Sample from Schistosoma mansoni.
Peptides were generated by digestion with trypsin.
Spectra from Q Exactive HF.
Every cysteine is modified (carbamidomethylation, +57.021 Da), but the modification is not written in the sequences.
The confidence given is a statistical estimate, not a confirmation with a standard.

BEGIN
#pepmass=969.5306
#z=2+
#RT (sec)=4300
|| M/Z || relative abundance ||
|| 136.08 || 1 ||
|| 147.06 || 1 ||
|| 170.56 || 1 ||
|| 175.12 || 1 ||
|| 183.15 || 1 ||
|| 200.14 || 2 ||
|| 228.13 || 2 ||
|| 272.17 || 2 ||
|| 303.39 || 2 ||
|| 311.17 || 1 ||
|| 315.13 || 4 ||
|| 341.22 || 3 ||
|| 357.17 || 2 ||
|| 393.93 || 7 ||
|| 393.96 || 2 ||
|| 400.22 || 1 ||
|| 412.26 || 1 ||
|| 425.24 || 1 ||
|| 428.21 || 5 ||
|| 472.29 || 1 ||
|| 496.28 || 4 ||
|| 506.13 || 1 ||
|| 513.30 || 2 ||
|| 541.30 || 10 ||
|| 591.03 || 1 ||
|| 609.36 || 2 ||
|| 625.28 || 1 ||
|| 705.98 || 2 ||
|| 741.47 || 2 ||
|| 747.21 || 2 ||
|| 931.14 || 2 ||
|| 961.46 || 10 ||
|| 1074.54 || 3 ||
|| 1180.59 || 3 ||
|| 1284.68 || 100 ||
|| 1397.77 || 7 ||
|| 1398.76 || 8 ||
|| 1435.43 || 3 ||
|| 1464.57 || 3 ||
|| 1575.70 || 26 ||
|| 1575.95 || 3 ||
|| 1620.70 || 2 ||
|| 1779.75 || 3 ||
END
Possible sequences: {"IAENLLPILGSSEESIPR": "90%"}
Mods: none; Bond coverage: 8 of 17; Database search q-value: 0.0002; Protein match: NADH-ubiquinone oxidoreductase 75 kDa subunit, mitochondrial (A0A3Q0KEP5); Observed mass: 1937.047 Da; Residues the ladder does not order: I1-N4, P7-I8, G10-E14, S15-I16
Identified fragments: 175.12 [y1], 200.14 [int. NL-CO], 228.13 [int. NL], 272.17 [y2], 315.13 [int. AEN], 341.22 [int. NLL], 357.17 [int. ENL], 400.22 [a4], 428.21 [b4], 472.29 [y4], 513.30 [a5], 541.30 [b5], 961.46 [y9], 1074.54 [y10], 1284.68 [y12], 1397.77 [y13], 1398.76 [y13 13C]